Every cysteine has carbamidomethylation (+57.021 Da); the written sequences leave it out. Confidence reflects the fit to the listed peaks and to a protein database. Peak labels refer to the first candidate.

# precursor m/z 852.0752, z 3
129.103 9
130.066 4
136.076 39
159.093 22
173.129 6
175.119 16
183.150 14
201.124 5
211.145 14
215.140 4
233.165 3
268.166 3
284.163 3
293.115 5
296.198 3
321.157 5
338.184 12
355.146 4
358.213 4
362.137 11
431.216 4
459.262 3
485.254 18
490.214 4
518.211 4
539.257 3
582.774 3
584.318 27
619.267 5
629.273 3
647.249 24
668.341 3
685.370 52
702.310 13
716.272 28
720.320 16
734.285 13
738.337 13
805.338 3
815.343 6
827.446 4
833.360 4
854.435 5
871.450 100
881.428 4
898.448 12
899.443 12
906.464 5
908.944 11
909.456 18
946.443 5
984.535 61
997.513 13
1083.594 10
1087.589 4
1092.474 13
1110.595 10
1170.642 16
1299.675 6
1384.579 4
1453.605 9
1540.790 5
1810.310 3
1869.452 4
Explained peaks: 175.119 (y1) | 338.184 (y2) | 485.254 (y3) | 584.318 (y4) | 685.370 (y5) | 871.450 (y6) | 984.535 (y7) | 1083.594 (y8) | 1170.642 (y9) | 1299.675 (y10) | 908.944 (y14 2+) | 738.337 (b7) | 1092.474 (b10) | 1384.579 (b12) | 321.157 (y2-NH3) | 668.341 (y5-NH3) | 720.320 (b7-H2O) | 1453.605 (b13-H2O) | 173.129 (SL-CO internal) | 201.124 (SL internal) | 215.140 (LT internal) | 293.115 (YQ(deam) internal) | 355.146 (PPC internal) | 518.211 (PPCY internal) | 647.249 (PPCYQ(deam) internal) | 734.285 (PPCYQ(deam)S internal) | 136.076 (Imm-Y) | 159.093 (Imm-W)
Top hit: YN(deam)GSLTTPPCYQ(deam)SVLWTVFYR
ID confidence: 0.95
Competing matches: none
Formula: C119H168N26O35S; Monoisotopic mass: 2553.1886 Da; Share of listed intensity explained: 68%; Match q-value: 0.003; Measured neutral mass: 2553.204 Da

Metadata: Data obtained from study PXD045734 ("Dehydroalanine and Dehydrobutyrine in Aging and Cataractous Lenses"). The sample analysed here came from Homo sapiens. Conditions of this sample: material: lens fiber cells; extract: urea-insoluble fraction; lens region: inner nucleus. Proteins were cut into peptides with trypsin. Fragmentation was carried out by HCD, with Q Exactive as the instrument.